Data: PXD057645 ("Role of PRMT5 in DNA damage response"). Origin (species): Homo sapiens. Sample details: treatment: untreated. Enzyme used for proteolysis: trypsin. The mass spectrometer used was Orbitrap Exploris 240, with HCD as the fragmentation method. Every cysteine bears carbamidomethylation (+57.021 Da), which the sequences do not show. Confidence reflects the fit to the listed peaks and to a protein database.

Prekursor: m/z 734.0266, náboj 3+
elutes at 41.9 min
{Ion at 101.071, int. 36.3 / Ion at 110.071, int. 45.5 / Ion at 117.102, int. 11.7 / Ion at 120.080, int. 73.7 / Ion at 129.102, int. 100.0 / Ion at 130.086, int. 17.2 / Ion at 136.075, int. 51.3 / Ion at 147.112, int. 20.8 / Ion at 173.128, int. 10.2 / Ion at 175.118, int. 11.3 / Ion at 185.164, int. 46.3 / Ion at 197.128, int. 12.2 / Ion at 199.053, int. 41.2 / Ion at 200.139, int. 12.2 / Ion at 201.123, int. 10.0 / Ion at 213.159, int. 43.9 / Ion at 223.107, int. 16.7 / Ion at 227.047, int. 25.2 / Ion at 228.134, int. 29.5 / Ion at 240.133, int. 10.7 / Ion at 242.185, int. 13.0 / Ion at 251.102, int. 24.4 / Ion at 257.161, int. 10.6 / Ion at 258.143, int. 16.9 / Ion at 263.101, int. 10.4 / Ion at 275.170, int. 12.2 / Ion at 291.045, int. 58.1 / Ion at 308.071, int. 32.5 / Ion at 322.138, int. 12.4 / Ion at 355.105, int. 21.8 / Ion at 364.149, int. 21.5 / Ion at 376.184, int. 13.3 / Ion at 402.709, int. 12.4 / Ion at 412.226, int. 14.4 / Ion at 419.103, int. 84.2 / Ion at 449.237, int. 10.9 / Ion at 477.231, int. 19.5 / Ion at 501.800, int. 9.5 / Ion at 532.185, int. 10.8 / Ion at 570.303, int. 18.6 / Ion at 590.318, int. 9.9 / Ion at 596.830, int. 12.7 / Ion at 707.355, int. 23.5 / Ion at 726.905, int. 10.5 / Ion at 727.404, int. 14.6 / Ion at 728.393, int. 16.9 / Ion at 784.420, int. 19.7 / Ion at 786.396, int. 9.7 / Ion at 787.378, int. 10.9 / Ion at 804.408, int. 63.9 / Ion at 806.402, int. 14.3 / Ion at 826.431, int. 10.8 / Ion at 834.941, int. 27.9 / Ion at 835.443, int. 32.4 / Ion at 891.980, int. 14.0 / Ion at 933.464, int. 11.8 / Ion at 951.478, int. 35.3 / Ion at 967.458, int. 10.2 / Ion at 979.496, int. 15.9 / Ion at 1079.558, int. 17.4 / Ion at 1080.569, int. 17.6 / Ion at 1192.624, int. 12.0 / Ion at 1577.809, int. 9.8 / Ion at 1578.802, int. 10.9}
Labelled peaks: 147.11 is y1 +K | 275.17 is y2 +Q | 412.23 is y3 +H | 707.36 is y6 +HSA | 804.41 is y7 +P | 402.71 is y7^2+ | 951.48 is y8 +F | 596.83 is y10^2+ +LK | 726.91 is y12^2+ +FI | 784.42 is y13^2+ +D | 834.94 is y14^2+ +T | 308.07 is b2 +CM[Oxidation] | 419.10 is b3 +Q[Ammonia-loss] | 532.19 is b4 +L | 129.10 is y1-18 | 130.09 is y1-17 | 257.16 is y2-18 | 258.14 is y2-17 | 786.40 is y7-18 | 787.38 is y7-17 | 933.46 is y8-18 | 826.43 is y14-17^2+ | 355.11 is b3-64 | 242.19 is internal-LK | 263.10 is internal-DF | 364.15 is internal-TDF | 376.18 is internal-DFI | 477.23 is internal-LTDF | 101.07 is imm. Q | 110.07 is imm. H | 120.08 is imm. F | 727.40 is y12^2+ isotope | 835.44 is y14^2+ isotope
Best candidate: CM[Oxidation]Q[Ammonia-loss]LTDFILKFPHSAHQK (confidence 75%); or none of these (confidence 25%)
Measured neutral mass: 2199.058 Da